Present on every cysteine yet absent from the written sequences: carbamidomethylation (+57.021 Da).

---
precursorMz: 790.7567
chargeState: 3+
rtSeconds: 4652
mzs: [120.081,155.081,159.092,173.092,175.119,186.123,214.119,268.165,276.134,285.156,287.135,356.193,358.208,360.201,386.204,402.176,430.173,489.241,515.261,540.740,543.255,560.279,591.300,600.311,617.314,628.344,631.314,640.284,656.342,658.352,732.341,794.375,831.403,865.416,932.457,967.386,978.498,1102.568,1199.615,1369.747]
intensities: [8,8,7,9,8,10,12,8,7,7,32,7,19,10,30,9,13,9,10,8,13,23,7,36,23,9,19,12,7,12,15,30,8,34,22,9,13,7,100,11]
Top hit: TANVILGNAFGIPGITVDTHFGR
How sure: confident
Modified residues: none; Chemical formula: C107H168N30O31; Monoisotopic mass: 2369.2492 Da; Mass error: -0.4 ppm; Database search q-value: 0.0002; Protein match: Endonuclease III (nth, P9WQ11); Protein positions: 132-154; Organism: Mycobacterium tuberculosis; Order taken from the database: T1-A2, I5-I12, G14-I15, T19-G22
Fragment annotation: {"1199.615": "y(11)", "600.311": "y(11)++", "287.135": "b(3)", "386.204": "b(4)", "617.314": "y(5)", "932.457": "y(8)", "358.208": "a(4)", "732.341": "y(6)", "214.119": "NV internal", "186.123": "NV-CO internal", "173.092": "b(2)", "155.081": "b(2)-H2O", "120.081": "immonium F", "831.403": "y(7)", "175.119": "y(1)", "268.165": "GIP internal", "591.300": "y(11)-H2O++", "1102.568": "y(10)", "285.156": "ANV internal", "356.193": "LGNA internal", "276.134": "AFG internal"}

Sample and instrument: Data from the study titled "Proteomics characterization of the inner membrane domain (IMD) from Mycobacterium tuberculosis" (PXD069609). Sample: Mycobacterium tuberculosis TBR27. Membrane domains of Mycobacterium tuberculosis were separated by sucrose density gradient into the inner membrane domain (IMD) and the conventional plasma membrane-cell wall fraction (PM-CW). Proteomes were compared in biological triplicates. A separate IP experiment used PyrD-HA to purify IMD vesicles, with wild-type as negative control. Sample details: material: inner membrane domain fraction; medium: Middlebrook 7H9 with OADC. Proteins were subjected to digestion with trypsin. MS instrument: Q Exactive.